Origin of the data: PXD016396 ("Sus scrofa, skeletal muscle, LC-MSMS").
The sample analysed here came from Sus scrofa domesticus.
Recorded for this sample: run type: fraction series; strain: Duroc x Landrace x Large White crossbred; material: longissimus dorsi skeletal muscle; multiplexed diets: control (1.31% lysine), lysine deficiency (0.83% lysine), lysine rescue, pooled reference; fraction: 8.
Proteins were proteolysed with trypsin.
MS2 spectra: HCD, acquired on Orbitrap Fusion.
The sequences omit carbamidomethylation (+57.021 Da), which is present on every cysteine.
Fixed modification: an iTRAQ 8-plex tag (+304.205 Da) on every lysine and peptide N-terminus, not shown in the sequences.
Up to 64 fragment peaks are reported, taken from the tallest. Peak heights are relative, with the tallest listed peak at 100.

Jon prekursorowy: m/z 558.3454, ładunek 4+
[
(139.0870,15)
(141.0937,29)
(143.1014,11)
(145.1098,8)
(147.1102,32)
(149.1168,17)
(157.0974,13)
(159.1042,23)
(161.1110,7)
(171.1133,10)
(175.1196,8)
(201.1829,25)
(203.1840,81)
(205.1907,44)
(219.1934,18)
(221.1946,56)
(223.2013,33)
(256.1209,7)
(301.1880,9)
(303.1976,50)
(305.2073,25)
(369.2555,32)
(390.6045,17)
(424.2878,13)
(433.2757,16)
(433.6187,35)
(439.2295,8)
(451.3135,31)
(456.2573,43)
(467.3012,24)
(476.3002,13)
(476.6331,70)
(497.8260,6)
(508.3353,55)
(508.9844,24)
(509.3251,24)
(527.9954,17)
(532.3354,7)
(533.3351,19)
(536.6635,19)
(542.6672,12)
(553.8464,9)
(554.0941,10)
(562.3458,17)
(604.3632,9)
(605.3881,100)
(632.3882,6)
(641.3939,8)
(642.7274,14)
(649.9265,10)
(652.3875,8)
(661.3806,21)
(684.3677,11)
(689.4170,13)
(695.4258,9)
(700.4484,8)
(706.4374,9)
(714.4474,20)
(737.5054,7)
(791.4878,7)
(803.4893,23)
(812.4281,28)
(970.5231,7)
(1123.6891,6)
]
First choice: KKEEPTPGK
Confidence in the match: 99%
Elemental formula: C72[13C]28H172N24[15N]4O27
Precursor neutral mass: 2229.352 Da
Residues whose order the peaks leave open: none
Peak labels:
y3++	303.1976
tag ion	305.2073
b1++	369.2555
b2+++	390.6045
b3+++	433.6187
y1	451.3135
b4+++	476.6331
y2	508.3353
b5+++	508.9844
b6+++	542.6672
p-H2O++++	553.8464
p-NH3++++	554.0941
y3	605.3881
b3++	649.9265
y4	706.4374
b4++	714.4474
b1	737.5054
y5	803.4893